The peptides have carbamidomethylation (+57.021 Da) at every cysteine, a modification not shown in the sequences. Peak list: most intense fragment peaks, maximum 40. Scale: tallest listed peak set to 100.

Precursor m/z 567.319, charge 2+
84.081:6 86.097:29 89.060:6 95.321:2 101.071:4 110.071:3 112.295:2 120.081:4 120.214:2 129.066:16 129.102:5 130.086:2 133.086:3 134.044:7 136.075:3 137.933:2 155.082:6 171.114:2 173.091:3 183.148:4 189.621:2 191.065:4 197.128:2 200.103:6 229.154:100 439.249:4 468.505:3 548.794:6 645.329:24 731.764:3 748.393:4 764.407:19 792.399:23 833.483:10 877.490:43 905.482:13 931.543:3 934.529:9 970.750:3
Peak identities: y2 229.15, y7 833.48, y8 934.53, b2 129.07, b3 200.10, b7 645.33, b8 792.40, b9 905.48, a2 101.07, a8 764.41, a9 877.49, internal AT-H2O 155.08, internal AT 173.09, imm. L/I 86.10, imm. F 120.08
Putative IDs:
- AGATTSRFIPL (99%)
Modifications: none | Chemical formula: C51H84N14O15 | Matched intensity: 79% | Cleavages seen: 6 of 10 | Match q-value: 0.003 | Source protein: Small ribosomal subunit protein uS19 (RPS15, Q01855) | Position in protein: 131-141 | Organism: Saccharomyces cerevisiae | Specificity: one end was not made by the enzyme | Order not fixed by the main ion series: A1-G2, T5-R7, P10-L11

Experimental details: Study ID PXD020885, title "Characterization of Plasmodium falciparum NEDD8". Taxonomy: Saccharomyces cerevisiae. Digestion protease: trypsin. The peptide ions were fragmented by HCD; the mass spectrometer was Q Exactive HF.